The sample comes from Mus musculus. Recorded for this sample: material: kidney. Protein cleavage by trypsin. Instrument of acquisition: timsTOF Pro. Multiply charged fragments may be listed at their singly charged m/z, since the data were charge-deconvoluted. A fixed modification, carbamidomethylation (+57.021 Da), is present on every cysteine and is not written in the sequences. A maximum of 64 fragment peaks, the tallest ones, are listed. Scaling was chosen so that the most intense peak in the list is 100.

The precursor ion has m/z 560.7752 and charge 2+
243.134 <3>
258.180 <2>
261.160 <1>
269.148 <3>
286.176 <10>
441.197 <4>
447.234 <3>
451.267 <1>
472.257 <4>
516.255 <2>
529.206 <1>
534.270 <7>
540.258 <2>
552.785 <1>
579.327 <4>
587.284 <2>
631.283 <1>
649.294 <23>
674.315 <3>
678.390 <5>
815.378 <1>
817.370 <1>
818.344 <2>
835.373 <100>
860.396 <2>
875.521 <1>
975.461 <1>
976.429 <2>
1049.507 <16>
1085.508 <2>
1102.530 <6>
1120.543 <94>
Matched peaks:
- y_2 +NK, 261.16
- y_3 +W, 447.23
- y_4 +S, 534.27
- y_5 +D, 649.29
- y_6 +W, 835.37
- y_7 +K(+86.04), 1049.51
- b_2 +AK(+86.04), 286.18
- b_3 +W, 472.26
- b_4 +D, 587.28
- b_5 +S, 674.32
- b_6 +W, 860.40
- y_4-H2O, 516.26
- y_5-H2O, 631.28
- y_6-H2O, 817.37
- y_6-NH3, 818.34
- b_2-NH3, 269.15
- a_2, 258.18
- precursor, 1120.54
First choice: AK(+86.04)WDSWNK 90%
Mods: hydroxyisobutyrylation on K2 | Elemental formula: C52H73N13O15 | Calculated mass: 1119.5349 Da | Precursor error: +0.8 ppm | Share of listed intensity explained: 89% | Backbone bonds with an ion: 6 of 7 | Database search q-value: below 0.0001 | Order taken from the database: N7-K8